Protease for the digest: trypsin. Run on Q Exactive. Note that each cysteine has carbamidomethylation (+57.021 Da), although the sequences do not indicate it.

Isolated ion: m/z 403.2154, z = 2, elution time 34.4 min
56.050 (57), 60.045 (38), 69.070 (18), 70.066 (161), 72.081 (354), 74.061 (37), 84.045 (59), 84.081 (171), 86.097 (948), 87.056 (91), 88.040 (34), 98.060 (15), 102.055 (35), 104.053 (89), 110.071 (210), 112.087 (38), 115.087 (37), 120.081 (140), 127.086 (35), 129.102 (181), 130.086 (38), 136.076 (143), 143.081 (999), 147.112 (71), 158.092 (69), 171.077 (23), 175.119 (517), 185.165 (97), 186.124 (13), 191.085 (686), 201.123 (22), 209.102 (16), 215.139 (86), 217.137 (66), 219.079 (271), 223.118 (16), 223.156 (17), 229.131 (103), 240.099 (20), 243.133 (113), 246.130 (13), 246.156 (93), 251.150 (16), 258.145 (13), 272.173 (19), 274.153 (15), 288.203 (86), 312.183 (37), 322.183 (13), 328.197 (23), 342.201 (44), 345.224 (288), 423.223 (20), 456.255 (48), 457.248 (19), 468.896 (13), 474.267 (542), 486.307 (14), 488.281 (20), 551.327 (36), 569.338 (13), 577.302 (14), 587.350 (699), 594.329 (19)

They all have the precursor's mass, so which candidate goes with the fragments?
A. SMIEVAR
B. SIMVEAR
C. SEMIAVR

It is A, SMIEVAR.

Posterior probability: 0.98
Fragment assignments: 60.045 = a1; 72.081 = V immonium; 84.045 = E-H2O immonium; 86.097 = L/I immonium; 102.055 = E immonium; 104.053 = M immonium; 112.087 = R-NH3 immonium; 158.092 = y1-NH3; 175.119 = y1; 191.085 = a2; 215.139 = IE-CO internal; 219.079 = b2; 229.131 = y2-NH3; 243.133 = IE internal; 246.156 = y2; 328.197 = y3-NH3; 342.201 = IEV internal; 345.224 = y3; 456.255 = y4-H2O; 474.267 = y4; 569.338 = y5-H2O; 587.350 = y5